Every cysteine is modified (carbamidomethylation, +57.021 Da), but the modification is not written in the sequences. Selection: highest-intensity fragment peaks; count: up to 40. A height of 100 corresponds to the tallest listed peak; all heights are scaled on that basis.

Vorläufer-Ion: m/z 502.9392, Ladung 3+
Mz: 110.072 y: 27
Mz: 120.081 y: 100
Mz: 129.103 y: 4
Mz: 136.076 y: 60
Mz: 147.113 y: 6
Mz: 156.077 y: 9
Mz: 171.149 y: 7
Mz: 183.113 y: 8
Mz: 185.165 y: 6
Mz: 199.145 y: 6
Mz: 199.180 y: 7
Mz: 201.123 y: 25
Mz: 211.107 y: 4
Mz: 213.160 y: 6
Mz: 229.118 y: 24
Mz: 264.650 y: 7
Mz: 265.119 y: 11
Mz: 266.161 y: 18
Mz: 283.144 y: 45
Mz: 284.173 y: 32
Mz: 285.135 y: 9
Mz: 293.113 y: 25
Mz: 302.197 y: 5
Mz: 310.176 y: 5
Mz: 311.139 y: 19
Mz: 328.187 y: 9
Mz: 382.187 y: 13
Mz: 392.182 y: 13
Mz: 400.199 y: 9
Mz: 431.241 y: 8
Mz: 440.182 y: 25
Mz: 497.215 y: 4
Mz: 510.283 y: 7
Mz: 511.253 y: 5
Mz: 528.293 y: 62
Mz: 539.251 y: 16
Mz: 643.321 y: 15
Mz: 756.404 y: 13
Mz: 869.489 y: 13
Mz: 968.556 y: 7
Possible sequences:
* FYEVVLIDPFHK - confident
Molecular formula: C75H107N15O18
Error: +2.6 ppm
Intensity explained: 95%
Bond coverage: 10 of 11
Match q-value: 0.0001
Measured neutral mass: 1505.796 Da
Annotation: y1 +K at 147.113; y2 +H at 284.173; y3 +F at 431.241; y4 +P at 528.293; y4^2+ at 264.650; y5 +D at 643.321; y6 +I at 756.404; y7 +L at 869.489; y8 +V at 968.556; b2 +FY at 311.139; b3 +E at 440.182; b4 +V at 539.251; y1-H2O at 129.103; y2-H2O at 266.161; y4-H2O at 510.283; a2 at 283.144; a4 at 511.253; internal-VV-CO at 171.149; internal-VL-CO at 185.165; internal-VV at 199.145; internal-EV-CO at 201.123; internal-EV-H2O at 211.107; internal-VL at 213.160; internal-EV at 229.118; internal-YE-CO at 265.119; internal-FH at 285.135; internal-YE at 293.113; internal-EVV-H2O at 310.176; internal-EVV at 328.187; internal-PFH at 382.187; internal-YEV at 392.182; internal-DPFH at 497.215; imm(H) at 110.072; imm(F) at 120.081; imm(Y) at 136.076

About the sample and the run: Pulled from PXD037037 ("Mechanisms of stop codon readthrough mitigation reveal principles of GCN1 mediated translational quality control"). The study's record names Caenorhabditis elegans and Homo sapiens. Cleaved with trypsin. Precursors were fragmented using HCD; instrument: Q Exactive HF.